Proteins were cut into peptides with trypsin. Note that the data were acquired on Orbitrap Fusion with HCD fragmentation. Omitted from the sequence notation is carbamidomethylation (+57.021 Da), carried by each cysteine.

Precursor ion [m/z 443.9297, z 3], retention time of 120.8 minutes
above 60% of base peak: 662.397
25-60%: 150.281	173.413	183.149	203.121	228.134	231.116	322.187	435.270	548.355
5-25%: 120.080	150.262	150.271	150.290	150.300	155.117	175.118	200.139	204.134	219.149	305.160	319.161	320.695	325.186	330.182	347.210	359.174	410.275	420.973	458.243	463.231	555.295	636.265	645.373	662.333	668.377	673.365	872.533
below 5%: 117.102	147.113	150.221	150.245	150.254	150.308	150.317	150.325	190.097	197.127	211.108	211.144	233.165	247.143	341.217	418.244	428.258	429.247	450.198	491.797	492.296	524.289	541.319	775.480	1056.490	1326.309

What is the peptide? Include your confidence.
VMVQPINLIFR (99%)

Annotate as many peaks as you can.
120.080 -> Imm-F, 175.118 -> y1+, 183.149 -> internal-PI-CO, 200.139 -> internal-VQ-CO, 203.121 -> a2+, 211.144 -> internal-PI, 228.134 -> internal-VQ, 231.116 -> b2+, 305.160 -> y2-NH3+, 322.187 -> y2+, 325.186 -> internal-VQP, 330.182 -> b3+, 341.217 -> internal-INL, 359.174 -> internal-MVQ, 418.244 -> y3-NH3+, 428.258 -> y7-NH3++, 435.270 -> y3+, 458.243 -> b4+, 548.355 -> y4+, 555.295 -> b5+, 645.373 -> y5-NH3+, 662.397 -> y5+, 668.377 -> b6+, 775.480 -> y6+, 872.533 -> y7+

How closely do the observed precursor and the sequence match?
Expected m/z 443.9286; deviation +2.6 ppm.

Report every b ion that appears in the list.
b2, b3, b4, b5 and b6.

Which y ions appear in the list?
y1, y2, y3, y4, y5, y6 and y7.